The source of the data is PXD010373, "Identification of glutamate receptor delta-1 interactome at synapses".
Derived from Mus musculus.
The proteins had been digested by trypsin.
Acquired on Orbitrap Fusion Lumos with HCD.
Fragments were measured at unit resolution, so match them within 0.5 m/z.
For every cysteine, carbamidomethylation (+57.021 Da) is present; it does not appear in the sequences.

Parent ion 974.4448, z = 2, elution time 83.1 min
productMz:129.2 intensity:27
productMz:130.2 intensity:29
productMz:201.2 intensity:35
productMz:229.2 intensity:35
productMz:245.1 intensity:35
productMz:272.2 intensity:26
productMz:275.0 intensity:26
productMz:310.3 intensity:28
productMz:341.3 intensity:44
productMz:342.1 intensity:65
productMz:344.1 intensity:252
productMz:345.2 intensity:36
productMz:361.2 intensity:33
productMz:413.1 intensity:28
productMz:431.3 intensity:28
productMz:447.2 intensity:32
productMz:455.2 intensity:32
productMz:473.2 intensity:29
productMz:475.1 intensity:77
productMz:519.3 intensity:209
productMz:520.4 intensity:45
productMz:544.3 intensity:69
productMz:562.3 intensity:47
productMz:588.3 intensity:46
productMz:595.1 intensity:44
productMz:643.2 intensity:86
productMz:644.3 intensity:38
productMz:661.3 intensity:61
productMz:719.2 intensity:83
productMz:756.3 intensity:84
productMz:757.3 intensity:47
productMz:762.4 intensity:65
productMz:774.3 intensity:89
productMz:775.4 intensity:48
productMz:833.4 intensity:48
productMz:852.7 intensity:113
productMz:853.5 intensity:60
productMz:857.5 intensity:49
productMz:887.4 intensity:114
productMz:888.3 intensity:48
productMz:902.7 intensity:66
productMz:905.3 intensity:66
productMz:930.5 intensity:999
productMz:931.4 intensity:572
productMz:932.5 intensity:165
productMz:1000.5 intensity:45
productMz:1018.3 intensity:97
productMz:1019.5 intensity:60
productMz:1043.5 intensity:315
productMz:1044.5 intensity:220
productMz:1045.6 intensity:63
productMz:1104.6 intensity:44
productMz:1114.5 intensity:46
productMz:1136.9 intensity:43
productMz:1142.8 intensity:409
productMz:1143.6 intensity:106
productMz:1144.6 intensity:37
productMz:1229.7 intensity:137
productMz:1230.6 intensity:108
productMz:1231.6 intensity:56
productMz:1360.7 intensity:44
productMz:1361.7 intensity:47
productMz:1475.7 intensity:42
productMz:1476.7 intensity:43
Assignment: DEPMDMSVIPAGGEPFQK (near certain)
PTMs: none | Calculated mass: 1946.8754 Da | Mass error: -0.2 ppm | Matched intensity: 67% | Bonds covered: 12 of 17 | Source protein: Uncharacterized protein (Trp53bp1, Q3UG49) | Residues: 390-407 | Species: Mus musculus | Neutral mass: 1946.875 Da | Order not fixed by the main ion series: D1-E2, G12-E14, P15-F16, Q17-K18
Annotated peaks: y1-NH3 at 130.2, b2 at 245.1, y2 at 275.0, b3 at 342.1, b4-H2O at 455.2, b4 at 473.2, y4 at 519.3, y4 13C at 520.4, b5 at 588.3, b6 at 719.2, y7 at 762.4, y8 at 833.4, y16++ at 852.7, b8-H2O at 887.4, b8-H2O 13C at 888.3, b8 at 905.3, y9 at 930.5, y9 13C at 931.4, b9-H2O at 1000.5, b9 at 1018.3, b9 13C at 1019.5, y10 at 1043.5, y10 13C at 1044.5, y11 at 1142.8, y12 at 1229.7, y12 13C at 1230.6, y13 at 1360.7, y13 13C at 1361.7, y14 at 1475.7, y14 13C at 1476.7